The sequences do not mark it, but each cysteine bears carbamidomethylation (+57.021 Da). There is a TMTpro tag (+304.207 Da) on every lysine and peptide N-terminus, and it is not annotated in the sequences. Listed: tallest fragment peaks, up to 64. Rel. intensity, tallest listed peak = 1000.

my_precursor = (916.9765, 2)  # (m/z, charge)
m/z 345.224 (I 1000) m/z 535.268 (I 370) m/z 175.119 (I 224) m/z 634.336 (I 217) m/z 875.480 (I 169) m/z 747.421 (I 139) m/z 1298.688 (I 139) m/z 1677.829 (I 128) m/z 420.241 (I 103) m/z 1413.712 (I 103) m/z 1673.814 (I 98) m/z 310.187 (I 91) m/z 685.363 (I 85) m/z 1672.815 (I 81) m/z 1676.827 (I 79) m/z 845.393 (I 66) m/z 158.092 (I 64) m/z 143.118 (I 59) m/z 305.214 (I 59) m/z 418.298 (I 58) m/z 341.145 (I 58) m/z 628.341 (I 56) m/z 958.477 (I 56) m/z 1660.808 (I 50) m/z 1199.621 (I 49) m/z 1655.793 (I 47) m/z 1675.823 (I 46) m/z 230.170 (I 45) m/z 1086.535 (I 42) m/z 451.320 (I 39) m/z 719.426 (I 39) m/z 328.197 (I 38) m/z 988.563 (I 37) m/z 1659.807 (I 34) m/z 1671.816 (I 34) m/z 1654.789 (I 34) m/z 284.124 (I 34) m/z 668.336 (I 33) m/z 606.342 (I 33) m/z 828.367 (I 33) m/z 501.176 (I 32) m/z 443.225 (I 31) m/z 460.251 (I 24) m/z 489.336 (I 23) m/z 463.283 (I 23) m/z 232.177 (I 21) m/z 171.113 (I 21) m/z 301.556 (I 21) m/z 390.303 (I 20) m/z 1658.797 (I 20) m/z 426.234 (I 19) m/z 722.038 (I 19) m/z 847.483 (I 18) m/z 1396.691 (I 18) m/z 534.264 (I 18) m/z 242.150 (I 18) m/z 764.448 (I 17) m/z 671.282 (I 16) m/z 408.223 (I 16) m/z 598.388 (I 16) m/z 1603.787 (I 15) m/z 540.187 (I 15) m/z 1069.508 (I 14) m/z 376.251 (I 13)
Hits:
#1 DDVIQICGPADGIR - 99%
Formula: C71[13C]7H130N20[15N]2O26S
Calculated monoisotopic mass: 1831.9423 Da
Share of listed intensity explained: 74%
Bonds covered: 11 of 13
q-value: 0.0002
Protein: RCG50655 (Tfcp2, A6KCK2)
Organism: Rattus norvegicus
Observed mass: 1831.938 Da
Peak assignments:
| m/z | ion |
|---|---|
| 345.224 | y(3) |
| 535.268 | b(2) |
| 175.119 | y(1) |
| 634.336 | b(3) |
| 875.480 | b(5) |
| 747.421 | b(4) |
| 1298.688 | y(12) |
| 420.241 | b(1) |
| 1413.712 | y(13) |
| 685.363 | y(7) |
| 845.393 | y(8) |
| 158.092 | y(1)-NH3 |
| 143.118 | internal-GI-CO |
| 305.214 | cleaved tag |
| 341.145 | internal-GPAD |
| 628.341 | y(6) |
| 958.477 | y(9) |
| 1199.621 | y(11) |
| 1086.535 | y(10) |
| 719.426 | a(4) |
| 328.197 | y(3)-NH3 |
| 988.563 | b(6) |
| 284.124 | internal-PAD |
| 668.336 | y(7)-NH3 |
| 606.342 | a(3) |
| 828.367 | y(8)-NH3 |
| 443.225 | y(4)-NH3 |
| 460.251 | y(4) |
| 171.113 | internal-GI |
| 847.483 | a(5) |
| 1396.691 | y(13)-NH3 |
| 242.150 | internal-IQ |
| 1069.508 | y(10)-NH3 |

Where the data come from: Organism(s): Rattus norvegicus. Sample conditions: material: whole brain. Proteolytic enzyme: trypsin. Instrument used: Orbitrap Fusion. Fragmentation used: HCD.